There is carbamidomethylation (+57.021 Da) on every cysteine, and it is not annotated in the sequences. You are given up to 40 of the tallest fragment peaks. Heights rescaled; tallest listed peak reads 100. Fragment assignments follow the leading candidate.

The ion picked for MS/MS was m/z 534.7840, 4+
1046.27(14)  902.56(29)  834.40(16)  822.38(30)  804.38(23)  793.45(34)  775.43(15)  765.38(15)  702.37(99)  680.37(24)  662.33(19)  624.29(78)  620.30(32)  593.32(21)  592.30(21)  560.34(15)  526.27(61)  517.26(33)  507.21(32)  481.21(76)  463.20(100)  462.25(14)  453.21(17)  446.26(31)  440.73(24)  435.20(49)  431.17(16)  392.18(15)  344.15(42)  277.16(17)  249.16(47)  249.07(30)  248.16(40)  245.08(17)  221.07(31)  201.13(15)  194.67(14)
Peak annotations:
- 560.34: y5
- 902.56: y8 +TIK
- 702.37: y12²⁺
- 277.16: b2 +YL
- 392.18: b3 +D
- 507.21: b4 +D
- 620.30: b5 +L
- 249.16: a2
- 344.15: LDD internal
Potential peptides:
#1 YLDDLIDEEQTIKDAVKK (90%)
PTMs: none
Precursor mass error: +3.3 ppm
Explained intensity: 27%
Cleavages seen: 7 of 17

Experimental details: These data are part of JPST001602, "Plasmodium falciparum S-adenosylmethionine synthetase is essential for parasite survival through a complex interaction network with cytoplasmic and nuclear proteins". Sample conditions: organism: Plasmodium falciparum; strain: NF54; extract: streptavidin pull-down of biotinylated proteins; method: nanoLC-MS/MS Orbitrap Exploris 480 DDA positive mode. The sample was digested using trypsin. The experiment used HCD for fragmentation.